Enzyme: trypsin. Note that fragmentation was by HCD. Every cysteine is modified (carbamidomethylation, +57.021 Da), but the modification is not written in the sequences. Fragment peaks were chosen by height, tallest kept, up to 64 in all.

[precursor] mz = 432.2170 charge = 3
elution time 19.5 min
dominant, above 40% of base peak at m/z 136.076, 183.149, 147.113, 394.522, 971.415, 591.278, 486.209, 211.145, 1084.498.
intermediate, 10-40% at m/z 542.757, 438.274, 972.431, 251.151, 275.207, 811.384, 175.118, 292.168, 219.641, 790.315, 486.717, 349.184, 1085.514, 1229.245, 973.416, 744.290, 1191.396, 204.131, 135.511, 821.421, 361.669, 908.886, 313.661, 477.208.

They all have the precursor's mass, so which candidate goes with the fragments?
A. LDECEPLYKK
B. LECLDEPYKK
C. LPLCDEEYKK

Best fit: C
Per candidate, the matched b and y ions number 6 for A, 5 for B and 11 for C.

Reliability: 0.99
Marked peaks: 136.076 imm Y, 183.149 a(2), 147.113 y(1), 394.522 y(9)+++, 971.415 y(7), 591.278 y(9)++, 486.209 y(7)++, 211.145 b(2), 1084.498 y(8), 542.757 y(8)++, 438.274 y(3), 275.207 y(2), 811.384 y(6), 292.168 int(YK), 219.641 y(3)++, 744.290 int(PLCDEE), 477.208 y(7)-H2O++